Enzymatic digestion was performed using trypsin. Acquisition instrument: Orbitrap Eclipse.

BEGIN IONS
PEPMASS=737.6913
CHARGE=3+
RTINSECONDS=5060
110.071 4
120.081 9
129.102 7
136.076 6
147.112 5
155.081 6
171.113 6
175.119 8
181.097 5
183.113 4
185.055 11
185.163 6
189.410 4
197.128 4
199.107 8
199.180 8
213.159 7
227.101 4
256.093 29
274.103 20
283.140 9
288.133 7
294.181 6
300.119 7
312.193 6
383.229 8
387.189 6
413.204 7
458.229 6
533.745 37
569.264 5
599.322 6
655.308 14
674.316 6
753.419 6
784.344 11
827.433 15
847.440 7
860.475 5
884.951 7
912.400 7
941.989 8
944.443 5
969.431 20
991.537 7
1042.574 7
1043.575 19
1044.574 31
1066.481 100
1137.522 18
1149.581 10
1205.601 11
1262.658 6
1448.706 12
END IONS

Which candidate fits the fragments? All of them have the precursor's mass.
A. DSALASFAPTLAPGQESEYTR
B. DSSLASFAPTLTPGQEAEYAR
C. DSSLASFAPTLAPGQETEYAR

A; DSALASFAPTLAPGQESEYTR. Count the b and y ions that match: 13 for A, 1 for B and 1 for C.

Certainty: 0.99
Ion assignments: 175.119 = y1+ | 655.308 = y5+ | 784.344 = y6+ | 912.400 = y7+ | 969.431 = y8+ | 1066.481 = y9+ | 533.745 = y9++ | 1137.522 = y10+ | 569.264 = y10++ | 1448.706 = y13+ | 274.103 = b3+ | 387.189 = b4+ | 458.229 = b5+ | 185.055 = b2-H2O+ | 256.093 = b3-H2O+ | 674.316 = b7-H2O+ | 155.081 = internal PG | 171.113 = internal PT-CO | 181.097 = internal PT-H2O | 199.107 = internal PT | 283.140 = internal PGQ | 294.181 = internal PTL-H2O | 312.193 = internal PTL | 383.229 = internal APTL | 120.081 = imm. F | 136.076 = imm. Y